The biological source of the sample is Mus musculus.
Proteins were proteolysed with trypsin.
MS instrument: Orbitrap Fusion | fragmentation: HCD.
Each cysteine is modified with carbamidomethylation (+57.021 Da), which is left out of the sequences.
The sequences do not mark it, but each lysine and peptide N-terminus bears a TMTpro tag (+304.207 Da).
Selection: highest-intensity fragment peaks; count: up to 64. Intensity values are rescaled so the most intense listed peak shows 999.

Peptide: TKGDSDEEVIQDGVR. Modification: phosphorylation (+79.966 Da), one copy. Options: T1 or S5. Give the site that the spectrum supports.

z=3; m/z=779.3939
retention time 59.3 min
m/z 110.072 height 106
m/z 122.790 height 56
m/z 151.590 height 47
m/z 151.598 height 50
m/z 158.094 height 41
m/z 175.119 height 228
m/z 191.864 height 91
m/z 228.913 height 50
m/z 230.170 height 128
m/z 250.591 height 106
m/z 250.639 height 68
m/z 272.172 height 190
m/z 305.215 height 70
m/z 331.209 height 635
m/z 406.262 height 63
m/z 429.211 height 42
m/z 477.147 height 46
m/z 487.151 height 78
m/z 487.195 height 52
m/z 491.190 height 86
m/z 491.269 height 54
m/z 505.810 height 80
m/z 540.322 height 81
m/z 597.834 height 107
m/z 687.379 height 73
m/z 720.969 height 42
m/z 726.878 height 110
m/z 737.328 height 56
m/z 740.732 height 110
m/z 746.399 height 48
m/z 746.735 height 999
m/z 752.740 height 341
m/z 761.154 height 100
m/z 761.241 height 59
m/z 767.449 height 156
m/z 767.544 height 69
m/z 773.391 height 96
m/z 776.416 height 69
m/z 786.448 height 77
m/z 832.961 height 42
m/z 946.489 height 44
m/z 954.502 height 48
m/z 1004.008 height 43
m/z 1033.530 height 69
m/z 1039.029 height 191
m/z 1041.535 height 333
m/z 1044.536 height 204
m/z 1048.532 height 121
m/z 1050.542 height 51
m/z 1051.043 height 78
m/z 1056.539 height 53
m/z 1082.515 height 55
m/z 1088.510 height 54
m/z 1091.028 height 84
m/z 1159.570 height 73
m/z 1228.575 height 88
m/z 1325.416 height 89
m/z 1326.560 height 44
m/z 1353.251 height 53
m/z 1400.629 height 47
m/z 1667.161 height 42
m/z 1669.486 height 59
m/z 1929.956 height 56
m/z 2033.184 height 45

It sits on S5: TKGDS[Phospho]DEEVIQDGVR. Placement on S5 fits b1 at 406.262, b4++ at 505.810 and y11 at 1326.560; placement on T1 does not.

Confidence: 0.99
Marked peaks: [(158.094, "y1-NH3"), (175.119, "y1"), (305.215, "tag ion"), (331.209, "y3"), (406.262, "b1"), (429.211, "y4-NH3"), (505.810, "b4++"), (540.322, "b5-H3PO4++"), (597.834, "b6-H3PO4++"), (687.379, "y6"), (726.878, "b8-H3PO4++"), (746.735, "p-H3PO4+++"), (773.391, "p-H2O+++"), (776.416, "b9-H3PO4++"), (786.448, "y7"), (832.961, "b10-H3PO4++"), (954.502, "b12-H3PO4++"), (1044.536, "y9"), (1159.570, "y10"), (1228.575, "y11-H3PO4"), (1326.560, "y11"), (1400.629, "y13-H3PO4")]